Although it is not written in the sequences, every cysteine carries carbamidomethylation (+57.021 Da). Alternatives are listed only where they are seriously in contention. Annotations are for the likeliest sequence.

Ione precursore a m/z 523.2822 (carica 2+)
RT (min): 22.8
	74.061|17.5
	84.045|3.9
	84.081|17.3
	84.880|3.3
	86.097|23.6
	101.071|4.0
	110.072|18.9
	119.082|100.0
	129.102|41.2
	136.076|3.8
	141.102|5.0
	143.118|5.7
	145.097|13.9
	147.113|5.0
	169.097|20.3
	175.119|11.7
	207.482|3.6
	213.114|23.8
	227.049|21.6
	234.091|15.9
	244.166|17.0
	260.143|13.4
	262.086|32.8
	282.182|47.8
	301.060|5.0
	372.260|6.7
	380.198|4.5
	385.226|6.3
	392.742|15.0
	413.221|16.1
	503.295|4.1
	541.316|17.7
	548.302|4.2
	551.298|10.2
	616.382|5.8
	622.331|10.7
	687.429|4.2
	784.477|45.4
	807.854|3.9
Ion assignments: 147.113: y1 +K | 244.166: y2 +P | 372.260: y3 +K | 616.382: y5 +LM | 687.429: y6 +A | 784.477: y7 +P | 392.742: y7++ | 262.086: b2 +TC | 129.102: y1-H2O | 74.061: a1 | 234.091: a2 | 282.182: PAL internal | 413.221: PALM internal | 541.316: PALMK internal | 84.081: imm K-NH3 | 86.097: imm L/I
Possible identities:
#1 TCPALMKPK 99%
Modified residues: only the fixed ones; Chemical formula: C45H80N12O12S2; Calculated mass: 1044.5460 Da; Intensity explained: 52%; Backbone bonds with an ion: 6 of 8; Residues the ladder does not order: T1-C2, L5-M6

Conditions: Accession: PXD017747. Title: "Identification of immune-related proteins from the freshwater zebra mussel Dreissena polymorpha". Taxonomy: Dreissena polymorpha. Digest: trypsin. Measured on Q Exactive HF.